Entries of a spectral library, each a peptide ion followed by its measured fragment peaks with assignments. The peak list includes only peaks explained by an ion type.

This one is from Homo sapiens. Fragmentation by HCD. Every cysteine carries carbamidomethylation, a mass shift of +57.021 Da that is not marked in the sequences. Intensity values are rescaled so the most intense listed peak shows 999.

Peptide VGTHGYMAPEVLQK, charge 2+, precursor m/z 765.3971
110.072  828 = imm H
129.103  999 = a2
130.087  437 = y1-NH3
136.076  560 = imm Y
147.114  233 = y1
167.094  78 = internal HG-CO
195.089  400 = internal HG
199.110  94 = internal PE-CO
227.104  641 = internal PE
239.116  125 = internal TH
240.135  174 = b3-H2O
242.152  483 = internal LQ
257.162  696 = y2-H2O
258.146  908 = b3
275.173  412 = y2
326.173  578 = internal PEV
353.157  110 = internal GTHG
358.155  122 = internal HGY
367.213  141 = a4
388.258  767 = y3
395.207  170 = b4
397.213  137 = internal APEV
487.328  598 = y4
615.295  204 = b6
636.835  152 = y11^2
713.427  988 = y6
784.455  235 = y7
799.375  193 = b8-H2O
817.377  847 = b8
915.502  415 = y8
1025.449  155 = b10-H2O
1043.463  408 = b10
1078.576  382 = y9
1135.594  729 = y10
1142.541  408 = b11
1255.600  166 = b12
Conf.: confident